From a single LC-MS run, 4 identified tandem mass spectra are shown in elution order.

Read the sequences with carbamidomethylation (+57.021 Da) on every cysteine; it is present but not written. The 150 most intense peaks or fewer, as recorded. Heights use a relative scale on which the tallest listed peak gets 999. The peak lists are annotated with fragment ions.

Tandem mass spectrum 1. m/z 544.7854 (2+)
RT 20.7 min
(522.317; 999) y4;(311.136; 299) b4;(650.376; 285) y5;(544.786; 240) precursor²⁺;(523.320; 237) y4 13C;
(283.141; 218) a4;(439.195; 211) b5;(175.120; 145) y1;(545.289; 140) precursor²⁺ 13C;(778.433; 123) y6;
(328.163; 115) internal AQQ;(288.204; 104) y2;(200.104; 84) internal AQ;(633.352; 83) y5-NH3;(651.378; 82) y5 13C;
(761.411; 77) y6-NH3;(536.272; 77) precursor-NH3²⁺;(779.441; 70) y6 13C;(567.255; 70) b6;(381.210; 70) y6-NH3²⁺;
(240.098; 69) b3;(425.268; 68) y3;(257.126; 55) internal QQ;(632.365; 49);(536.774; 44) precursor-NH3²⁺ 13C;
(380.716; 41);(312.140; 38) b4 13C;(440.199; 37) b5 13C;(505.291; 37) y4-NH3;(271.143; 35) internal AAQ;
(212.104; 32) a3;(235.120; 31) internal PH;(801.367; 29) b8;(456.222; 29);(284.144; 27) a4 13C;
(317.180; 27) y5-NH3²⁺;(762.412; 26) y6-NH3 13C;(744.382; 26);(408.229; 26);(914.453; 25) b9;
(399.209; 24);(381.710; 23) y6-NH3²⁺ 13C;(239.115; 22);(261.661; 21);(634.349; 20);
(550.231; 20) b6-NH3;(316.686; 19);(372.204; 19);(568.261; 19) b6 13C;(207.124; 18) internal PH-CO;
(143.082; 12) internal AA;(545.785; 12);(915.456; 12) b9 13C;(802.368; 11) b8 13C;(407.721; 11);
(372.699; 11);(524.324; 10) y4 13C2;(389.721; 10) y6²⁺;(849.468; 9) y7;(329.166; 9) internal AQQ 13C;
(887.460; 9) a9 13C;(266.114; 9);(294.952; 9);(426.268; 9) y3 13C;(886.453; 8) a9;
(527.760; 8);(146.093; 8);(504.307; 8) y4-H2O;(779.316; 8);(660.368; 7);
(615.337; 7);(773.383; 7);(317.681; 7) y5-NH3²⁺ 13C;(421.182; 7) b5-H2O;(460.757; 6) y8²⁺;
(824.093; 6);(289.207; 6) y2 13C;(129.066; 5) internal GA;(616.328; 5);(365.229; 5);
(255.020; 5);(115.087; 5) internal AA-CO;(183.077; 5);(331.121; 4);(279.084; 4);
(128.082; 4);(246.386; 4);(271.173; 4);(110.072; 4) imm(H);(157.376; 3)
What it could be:
  (-17.03)-QGAAQQPHLR	0.99

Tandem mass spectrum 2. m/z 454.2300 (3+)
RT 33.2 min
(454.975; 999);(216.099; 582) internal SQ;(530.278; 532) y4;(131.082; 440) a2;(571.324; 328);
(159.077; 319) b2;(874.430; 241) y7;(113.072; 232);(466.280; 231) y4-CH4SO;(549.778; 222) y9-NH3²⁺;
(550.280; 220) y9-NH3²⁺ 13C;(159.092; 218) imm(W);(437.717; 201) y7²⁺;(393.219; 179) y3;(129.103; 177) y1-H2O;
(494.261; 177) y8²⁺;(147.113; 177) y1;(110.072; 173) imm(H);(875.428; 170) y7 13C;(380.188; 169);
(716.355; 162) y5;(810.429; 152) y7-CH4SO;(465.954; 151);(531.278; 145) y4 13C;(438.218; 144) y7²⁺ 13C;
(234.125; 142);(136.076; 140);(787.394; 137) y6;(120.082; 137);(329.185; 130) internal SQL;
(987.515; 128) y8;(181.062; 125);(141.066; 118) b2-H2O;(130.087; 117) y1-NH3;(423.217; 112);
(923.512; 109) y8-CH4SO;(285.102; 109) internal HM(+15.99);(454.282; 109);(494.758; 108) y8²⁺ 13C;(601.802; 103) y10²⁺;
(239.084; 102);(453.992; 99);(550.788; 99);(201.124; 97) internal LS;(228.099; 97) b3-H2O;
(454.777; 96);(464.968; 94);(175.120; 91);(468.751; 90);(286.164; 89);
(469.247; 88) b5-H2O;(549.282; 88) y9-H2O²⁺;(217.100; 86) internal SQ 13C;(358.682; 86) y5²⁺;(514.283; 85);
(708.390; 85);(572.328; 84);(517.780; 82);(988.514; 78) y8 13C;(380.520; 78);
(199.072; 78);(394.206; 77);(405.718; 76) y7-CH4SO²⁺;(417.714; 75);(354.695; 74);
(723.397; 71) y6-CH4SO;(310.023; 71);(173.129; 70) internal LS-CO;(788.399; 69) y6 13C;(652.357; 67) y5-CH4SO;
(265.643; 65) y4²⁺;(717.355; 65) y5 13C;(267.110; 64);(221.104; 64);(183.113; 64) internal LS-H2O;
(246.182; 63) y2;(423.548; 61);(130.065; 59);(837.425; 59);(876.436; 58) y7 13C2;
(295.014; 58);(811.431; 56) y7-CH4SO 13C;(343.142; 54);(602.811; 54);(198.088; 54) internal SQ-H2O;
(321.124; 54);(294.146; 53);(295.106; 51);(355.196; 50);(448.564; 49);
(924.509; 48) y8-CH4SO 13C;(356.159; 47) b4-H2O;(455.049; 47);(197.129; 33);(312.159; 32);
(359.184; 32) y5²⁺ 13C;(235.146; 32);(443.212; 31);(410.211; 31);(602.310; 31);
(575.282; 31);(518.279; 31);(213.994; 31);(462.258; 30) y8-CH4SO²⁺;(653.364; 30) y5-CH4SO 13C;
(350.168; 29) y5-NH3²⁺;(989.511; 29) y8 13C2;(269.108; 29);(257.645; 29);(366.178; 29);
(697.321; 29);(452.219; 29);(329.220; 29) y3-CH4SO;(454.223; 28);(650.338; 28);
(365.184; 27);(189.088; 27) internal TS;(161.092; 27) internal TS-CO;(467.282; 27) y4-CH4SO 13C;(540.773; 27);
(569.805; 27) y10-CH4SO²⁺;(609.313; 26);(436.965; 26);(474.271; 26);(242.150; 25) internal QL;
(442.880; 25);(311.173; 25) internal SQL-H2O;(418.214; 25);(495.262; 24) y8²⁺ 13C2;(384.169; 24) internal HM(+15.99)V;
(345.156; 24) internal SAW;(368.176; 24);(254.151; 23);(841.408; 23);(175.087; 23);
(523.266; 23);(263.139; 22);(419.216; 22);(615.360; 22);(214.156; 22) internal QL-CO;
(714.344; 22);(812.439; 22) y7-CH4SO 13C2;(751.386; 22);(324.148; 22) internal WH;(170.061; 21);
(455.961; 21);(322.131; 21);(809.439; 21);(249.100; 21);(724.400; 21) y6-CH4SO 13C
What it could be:
  GTSQLSAWHM(+15.99)VK	0.99

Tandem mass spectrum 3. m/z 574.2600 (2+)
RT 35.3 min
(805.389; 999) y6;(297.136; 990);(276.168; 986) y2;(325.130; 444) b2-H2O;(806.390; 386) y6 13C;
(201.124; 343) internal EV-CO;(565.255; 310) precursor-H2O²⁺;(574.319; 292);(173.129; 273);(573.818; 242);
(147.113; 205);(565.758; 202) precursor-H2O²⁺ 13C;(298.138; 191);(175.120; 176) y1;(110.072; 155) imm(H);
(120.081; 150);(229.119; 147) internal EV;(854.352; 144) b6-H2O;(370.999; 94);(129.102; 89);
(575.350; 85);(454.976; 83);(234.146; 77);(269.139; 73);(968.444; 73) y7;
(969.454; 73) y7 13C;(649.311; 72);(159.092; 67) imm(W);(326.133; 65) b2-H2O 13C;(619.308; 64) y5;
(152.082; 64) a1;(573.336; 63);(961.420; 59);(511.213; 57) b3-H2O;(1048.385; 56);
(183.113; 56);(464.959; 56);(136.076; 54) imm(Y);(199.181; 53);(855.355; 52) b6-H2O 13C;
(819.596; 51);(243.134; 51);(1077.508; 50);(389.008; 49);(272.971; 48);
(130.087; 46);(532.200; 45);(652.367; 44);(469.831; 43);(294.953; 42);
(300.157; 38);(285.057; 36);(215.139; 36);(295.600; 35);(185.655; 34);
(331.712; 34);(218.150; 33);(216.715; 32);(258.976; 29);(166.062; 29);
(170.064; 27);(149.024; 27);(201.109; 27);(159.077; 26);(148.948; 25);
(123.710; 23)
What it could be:
  (+42.01)-HYWEVDTR	0.90

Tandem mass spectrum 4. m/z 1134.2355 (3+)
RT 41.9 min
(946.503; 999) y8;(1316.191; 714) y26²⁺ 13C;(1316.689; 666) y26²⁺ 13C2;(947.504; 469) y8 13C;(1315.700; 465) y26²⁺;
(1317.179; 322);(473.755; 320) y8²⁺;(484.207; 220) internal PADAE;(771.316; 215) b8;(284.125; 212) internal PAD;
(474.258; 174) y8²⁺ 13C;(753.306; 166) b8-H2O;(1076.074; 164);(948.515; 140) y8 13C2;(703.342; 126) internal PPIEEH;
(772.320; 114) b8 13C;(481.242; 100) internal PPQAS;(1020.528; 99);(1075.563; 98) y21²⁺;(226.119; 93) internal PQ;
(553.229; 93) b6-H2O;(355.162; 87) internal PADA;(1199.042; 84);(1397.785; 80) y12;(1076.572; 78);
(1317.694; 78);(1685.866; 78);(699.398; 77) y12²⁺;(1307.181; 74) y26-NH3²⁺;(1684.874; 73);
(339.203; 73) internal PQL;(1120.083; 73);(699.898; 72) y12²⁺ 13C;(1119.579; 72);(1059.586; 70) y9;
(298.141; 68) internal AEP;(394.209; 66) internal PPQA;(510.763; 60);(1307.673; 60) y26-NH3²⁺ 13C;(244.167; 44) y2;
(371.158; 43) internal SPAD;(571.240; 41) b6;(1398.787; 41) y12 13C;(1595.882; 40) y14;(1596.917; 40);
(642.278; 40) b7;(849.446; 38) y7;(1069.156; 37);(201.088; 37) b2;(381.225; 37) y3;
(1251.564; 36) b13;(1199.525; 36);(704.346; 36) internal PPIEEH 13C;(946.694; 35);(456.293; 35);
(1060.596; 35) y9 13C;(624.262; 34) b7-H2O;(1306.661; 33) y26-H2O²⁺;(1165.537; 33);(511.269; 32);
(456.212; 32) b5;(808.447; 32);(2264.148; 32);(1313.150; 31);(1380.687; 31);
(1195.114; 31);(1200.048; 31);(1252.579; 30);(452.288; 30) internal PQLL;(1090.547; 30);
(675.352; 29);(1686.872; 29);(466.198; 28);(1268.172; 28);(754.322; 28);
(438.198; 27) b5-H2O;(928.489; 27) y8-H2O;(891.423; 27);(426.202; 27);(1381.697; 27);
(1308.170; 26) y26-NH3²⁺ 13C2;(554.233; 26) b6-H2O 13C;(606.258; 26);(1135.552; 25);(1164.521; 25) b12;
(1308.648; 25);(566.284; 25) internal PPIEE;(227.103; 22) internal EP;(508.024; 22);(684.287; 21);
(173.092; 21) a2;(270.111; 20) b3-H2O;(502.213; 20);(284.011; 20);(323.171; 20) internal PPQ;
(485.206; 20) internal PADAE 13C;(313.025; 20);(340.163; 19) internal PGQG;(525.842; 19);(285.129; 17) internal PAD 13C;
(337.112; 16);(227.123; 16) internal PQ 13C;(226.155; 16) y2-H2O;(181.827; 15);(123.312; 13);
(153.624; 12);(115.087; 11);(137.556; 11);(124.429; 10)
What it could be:
  EASPADAEPPQASPGQGAGSPTPQLLPPIEEHPK	0.90

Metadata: The sample derives from Homo sapiens. Cleavage enzyme: trypsin. Fragmentation mode: HCD.